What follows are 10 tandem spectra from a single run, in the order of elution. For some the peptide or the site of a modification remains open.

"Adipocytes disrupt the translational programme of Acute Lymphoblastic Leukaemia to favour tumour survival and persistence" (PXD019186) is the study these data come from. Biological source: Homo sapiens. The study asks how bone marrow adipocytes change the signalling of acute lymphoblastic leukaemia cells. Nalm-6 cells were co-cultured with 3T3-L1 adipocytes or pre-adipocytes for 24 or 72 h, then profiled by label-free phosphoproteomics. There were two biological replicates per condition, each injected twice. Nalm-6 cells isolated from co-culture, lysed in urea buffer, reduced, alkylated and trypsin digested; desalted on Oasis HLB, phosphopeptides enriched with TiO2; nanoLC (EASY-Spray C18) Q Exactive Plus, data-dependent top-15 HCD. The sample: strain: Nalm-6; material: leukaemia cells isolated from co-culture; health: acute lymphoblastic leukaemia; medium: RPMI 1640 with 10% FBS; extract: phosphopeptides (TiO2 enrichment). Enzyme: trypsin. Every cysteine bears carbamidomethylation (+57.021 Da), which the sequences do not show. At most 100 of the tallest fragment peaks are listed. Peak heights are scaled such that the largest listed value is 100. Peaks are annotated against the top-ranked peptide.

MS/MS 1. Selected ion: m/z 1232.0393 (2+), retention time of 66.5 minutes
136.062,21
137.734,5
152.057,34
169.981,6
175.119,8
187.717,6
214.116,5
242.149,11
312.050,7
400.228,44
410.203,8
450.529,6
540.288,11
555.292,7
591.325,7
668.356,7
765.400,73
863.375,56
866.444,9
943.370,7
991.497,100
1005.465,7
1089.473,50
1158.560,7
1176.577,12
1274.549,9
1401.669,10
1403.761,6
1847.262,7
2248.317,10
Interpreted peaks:
  175.119 y1
  400.228 y3
  863.375 y8
  1089.473 y10
  1274.549 y12
  242.149 b2
  555.292 b6
  540.288 y5-H3PO4
  765.400 y8-H3PO4
  991.497 y10-H3PO4
  1176.577 y12-H3PO4
  410.203 b4-NH3
What it could be:
- LQQGAGLES(ph)PQGQPEPGAAS(ph)PQR | 0.90

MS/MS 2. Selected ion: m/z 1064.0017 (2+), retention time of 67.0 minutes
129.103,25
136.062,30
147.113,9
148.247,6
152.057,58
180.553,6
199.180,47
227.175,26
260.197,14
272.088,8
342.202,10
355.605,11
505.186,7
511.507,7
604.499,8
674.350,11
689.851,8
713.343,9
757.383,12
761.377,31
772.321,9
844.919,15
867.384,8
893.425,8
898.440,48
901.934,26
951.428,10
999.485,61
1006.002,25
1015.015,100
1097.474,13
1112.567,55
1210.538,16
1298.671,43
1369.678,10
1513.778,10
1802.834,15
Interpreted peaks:
  147.113 y1
  260.197 y2
  772.321 y7
  1210.538 y11
  227.175 b2
  342.202 b3
  129.103 y1-H2O
  674.350 y7-H3PO4
  761.377 y8-H3PO4
  898.440 y9-H3PO4
  999.485 y10-H3PO4
  1112.567 y11-H3PO4
  1298.671 y13-H3PO4
  757.383 y16-H3PO4++
  1802.834 y19-H3PO4
  901.934 y19-H3PO4++
  713.343 b8-H2O
  199.180 a2
  1015.015 prec-H3PO4++
What it could be:
- LIDSSGSASVLTHSSSGNS(ph)LK | 0.40
- LIDSSGSASVLTHSSS(ph)GNSLK | 0.30
- LIDSSGSASVLTHSS(ph)SGNSLK | 0.20
- LIDSSGSASVLTHS(ph)SSGNSLK | 0.05

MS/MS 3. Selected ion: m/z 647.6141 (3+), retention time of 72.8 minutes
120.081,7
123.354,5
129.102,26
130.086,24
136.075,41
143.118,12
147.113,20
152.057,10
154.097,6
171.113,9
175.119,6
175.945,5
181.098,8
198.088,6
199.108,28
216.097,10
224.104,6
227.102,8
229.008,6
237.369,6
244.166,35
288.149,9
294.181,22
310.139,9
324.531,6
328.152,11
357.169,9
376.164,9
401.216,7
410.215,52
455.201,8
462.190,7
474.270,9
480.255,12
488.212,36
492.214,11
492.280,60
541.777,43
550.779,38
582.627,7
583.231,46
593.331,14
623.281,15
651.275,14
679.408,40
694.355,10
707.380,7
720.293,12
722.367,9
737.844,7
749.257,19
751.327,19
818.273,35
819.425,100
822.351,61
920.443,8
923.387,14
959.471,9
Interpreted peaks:
  147.113 y1
  294.181 y2
  492.280 y4
  593.331 y5
  722.367 y6
  819.425 y7
  410.215 y7++
  288.149 b2
  749.257 b5
  129.102 y1-H2O
  130.086 y1-NH3
  474.270 y4-H2O
  401.216 y7-H2O++
  959.471 y9-H2O
  480.255 y9-H2O++
  357.169 b3-H3PO4
  488.212 b4-H3PO4
  651.275 b5-H3PO4
  818.273 b6-H2O
  923.387 b8-H3PO4
  462.190 b8-H3PO4++
  171.113 int TP-CO
  181.098 int TP-H2O
  198.088 int SQ-H2O
  199.108 int TP
  216.097 int SQ
  227.102 int PE
  310.139 int TPE-H2O
  328.152 int TPE
  120.081 immonium F
  136.075 immonium Y
What it could be:
- RMS(ph)MYSQGTPETPTFK | 0.99

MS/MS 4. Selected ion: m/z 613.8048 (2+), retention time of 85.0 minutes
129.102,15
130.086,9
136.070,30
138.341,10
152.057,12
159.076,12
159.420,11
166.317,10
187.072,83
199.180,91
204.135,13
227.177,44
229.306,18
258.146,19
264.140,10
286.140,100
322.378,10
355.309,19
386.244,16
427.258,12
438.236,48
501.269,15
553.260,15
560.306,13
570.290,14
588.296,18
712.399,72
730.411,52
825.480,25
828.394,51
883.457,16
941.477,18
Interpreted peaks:
  204.135 y2
  828.394 y8
  941.477 y9
  187.072 b2
  286.140 b3
  129.102 y1-H2O
  130.086 y1-NH3
  386.244 y4-H2O
  560.306 y6-H3PO4
  730.411 y8-H3PO4
  438.236 b5-H2O
  159.076 a2
  258.146 a3
What it could be:
- GEVLGLS(ph)SSLGK | 0.40
- GEVLGLSSS(ph)LGK | 0.35
- GEVLGLSS(ph)SLGK | 0.15

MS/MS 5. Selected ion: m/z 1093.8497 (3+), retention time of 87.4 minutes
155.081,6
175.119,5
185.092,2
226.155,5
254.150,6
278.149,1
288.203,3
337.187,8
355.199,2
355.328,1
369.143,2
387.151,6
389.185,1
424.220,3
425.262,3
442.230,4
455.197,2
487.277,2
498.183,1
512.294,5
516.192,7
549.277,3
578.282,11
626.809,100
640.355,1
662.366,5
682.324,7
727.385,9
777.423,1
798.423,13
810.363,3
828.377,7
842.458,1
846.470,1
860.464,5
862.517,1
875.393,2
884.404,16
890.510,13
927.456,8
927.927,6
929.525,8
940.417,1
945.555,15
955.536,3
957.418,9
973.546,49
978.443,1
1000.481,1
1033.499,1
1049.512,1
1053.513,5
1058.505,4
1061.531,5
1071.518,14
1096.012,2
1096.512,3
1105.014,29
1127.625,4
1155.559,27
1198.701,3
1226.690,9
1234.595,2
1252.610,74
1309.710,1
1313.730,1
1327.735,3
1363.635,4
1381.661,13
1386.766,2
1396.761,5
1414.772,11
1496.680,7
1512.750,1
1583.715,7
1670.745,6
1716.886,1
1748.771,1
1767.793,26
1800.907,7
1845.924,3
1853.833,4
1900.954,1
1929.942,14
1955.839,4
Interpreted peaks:
  175.119 y1
  288.203 y2
  425.262 y3
  512.294 y4
  640.355 y5
  727.385 y6
  798.423 y7
  1058.505 y9
  1155.559 y10
  578.282 y10++
  1252.610 y11
  626.809 y11++
  1381.661 y12
  1496.680 y13
  1583.715 y14
  1670.745 y15
  1767.793 y16
  884.404 y16++
  927.927 y17++
  978.443 y18++
  1105.014 y21++
  1071.518 b9
  1512.750 b14
  1234.595 y11-H2O
  1363.635 y12-H2O
  682.324 y12-H2O++
  875.393 y16-H2O++
  1096.012 y21-H2O++
  278.149 b3-H3PO4
  549.277 b5-H3PO4
  662.366 b6-H3PO4
  860.464 b8-H3PO4
  973.546 b9-H3PO4
  1053.513 b9-H2O
  487.277 b9-H3PO4++
  1127.625 b11-H3PO4
  1226.690 b12-H3PO4
  1327.735 b13-H3PO4
  1414.772 b14-H3PO4
  1800.907 b18-H3PO4
  1929.942 b19-H3PO4
  155.081 int PG
  185.092 int SP
  254.150 int PGV
  355.199 int PGVT
  387.151 int PSSD
  442.230 int PGVTS
  455.197 int EPPM
  516.192 int PSSDE
  1096.512 y21-H2O++ isotope
What it could be:
- T(ph)PPRDLPTIPGVTSPSSDEPPMEASQSHLR | 0.90
- TPPRDLPT(ph)IPGVTSPSSDEPPMEASQSHLR | 0.05

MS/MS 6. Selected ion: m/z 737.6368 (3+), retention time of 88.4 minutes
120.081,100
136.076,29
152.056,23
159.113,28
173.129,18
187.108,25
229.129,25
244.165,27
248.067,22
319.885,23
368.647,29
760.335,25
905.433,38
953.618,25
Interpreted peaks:
  244.165 y2
  905.433 y8
  187.108 b2
  159.113 a2
  120.081 immonium F
What it could be:
- SVASNQS(ph)EM(ox)EFSSLQDMPK | 0.25
- SVAS(ph)NQSEM(ox)EFSSLQDMPK | 0.25

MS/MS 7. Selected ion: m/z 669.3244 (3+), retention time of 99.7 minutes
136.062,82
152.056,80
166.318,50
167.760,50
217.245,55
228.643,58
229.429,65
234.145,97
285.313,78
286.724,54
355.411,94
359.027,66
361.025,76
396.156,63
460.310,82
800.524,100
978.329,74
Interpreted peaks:
  234.145 y2
  460.310 y4
  800.524 y7
  978.329 b9
What it could be:
- SNHS(ph)AQDSAVENLLLLSK | 0.25
- S(ph)NHSAQDSAVENLLLLSK | 0.25
- SNHSAQDS(ph)AVENLLLLSK | 0.05

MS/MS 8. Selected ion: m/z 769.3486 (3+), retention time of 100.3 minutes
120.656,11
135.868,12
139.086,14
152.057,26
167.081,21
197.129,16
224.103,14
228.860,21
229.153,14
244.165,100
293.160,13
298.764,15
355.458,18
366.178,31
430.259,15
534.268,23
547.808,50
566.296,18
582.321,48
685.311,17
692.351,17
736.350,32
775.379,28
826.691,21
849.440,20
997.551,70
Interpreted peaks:
  244.165 y2
  430.259 y4
  997.551 y9
  547.808 y10++
  366.178 b3
  566.296 b5
  582.321 y11-H3PO4++
  197.129 int VP
What it could be:
- IDHLSSS(ph)APGS(ph)PPDLLESVPK | 0.35
- IDHLSS(ph)SAPGS(ph)PPDLLESVPK | 0.25
- IDHLSS(ph)S(ph)APGSPPDLLESVPK | 0.15
- IDHLS(ph)SSAPGS(ph)PPDLLESVPK | 0.05

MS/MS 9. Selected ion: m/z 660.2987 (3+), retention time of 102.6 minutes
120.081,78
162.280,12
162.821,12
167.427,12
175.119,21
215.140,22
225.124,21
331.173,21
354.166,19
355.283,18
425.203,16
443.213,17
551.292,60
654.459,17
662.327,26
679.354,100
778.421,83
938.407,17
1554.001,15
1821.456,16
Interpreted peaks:
  175.119 y1
  551.292 y4
  679.354 y5
  778.421 y6
  443.213 b4
  662.327 y5-NH3
  331.173 y5-H2O++
  225.124 b2-H2O
  354.166 b3-H2O
  425.203 b4-H2O
  215.140 a2
  120.081 immonium F
What it could be:
- EIEAIES(ph)DSFVQQTFR | 0.55
- EIEAIESDS(ph)FVQQTFR | 0.35

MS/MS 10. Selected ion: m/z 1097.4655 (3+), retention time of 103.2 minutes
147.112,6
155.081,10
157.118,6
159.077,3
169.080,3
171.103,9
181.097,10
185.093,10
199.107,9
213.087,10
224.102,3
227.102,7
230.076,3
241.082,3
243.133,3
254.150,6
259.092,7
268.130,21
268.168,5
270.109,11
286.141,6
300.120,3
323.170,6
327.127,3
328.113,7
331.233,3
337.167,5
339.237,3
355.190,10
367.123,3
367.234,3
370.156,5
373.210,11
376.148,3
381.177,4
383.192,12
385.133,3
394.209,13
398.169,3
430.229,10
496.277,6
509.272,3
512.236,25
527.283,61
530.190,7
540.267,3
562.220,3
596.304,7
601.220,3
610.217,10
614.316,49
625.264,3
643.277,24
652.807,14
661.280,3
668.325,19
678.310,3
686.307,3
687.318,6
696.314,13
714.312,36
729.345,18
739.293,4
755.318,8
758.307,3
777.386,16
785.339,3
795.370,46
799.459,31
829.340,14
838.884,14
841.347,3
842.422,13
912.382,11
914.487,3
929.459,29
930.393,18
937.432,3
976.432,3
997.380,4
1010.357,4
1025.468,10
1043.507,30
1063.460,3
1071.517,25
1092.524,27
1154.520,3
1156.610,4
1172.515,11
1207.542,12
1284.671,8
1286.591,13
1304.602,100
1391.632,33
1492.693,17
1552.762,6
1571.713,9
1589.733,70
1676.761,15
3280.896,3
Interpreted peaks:
  147.112 y1
  373.210 y3
  430.229 y4
  527.283 y5
  614.316 y6
  729.345 y7
  842.422 y8
  929.459 y9
  1092.524 y10
  1207.542 y11
  1304.602 y12
  652.807 y12++
  1391.632 y13
  696.314 y13++
  1492.693 y14
  1589.733 y15
  795.370 y15++
  1676.761 y16
  838.884 y16++
  610.217 b5
  509.272 y5-H2O
  596.304 y6-H2O
  1286.591 y12-H2O
  687.318 y13-H2O++
  1571.713 y15-H2O
  937.432 y19-H2O++
  254.150 b3-H3PO4
  383.192 b4-H3PO4
  512.236 b5-H3PO4
  643.277 b6-H3PO4
  714.312 b7-H3PO4
  829.340 b8-H3PO4
  930.393 b9-H3PO4
  1010.357 b9-H2O
  1172.515 b11-H3PO4
  155.081 int PG
  159.077 int SA
  181.097 int PT-H2O
  185.093 int SP
  199.107 int PT
  213.087 int PD
  227.102 int PE
  241.082 int EE-H2O
  243.133 int LE
  259.092 int EE
  268.130 int SPT-H2O
  286.141 int SPT
  300.120 int SPD
  376.148 int PDY
  381.177 int PGPE
  661.280 int PTSPDY
What it could be:
- ALS(ph)EEMADTLEEGSASPTSPDYSLDSPGPEK | 0.99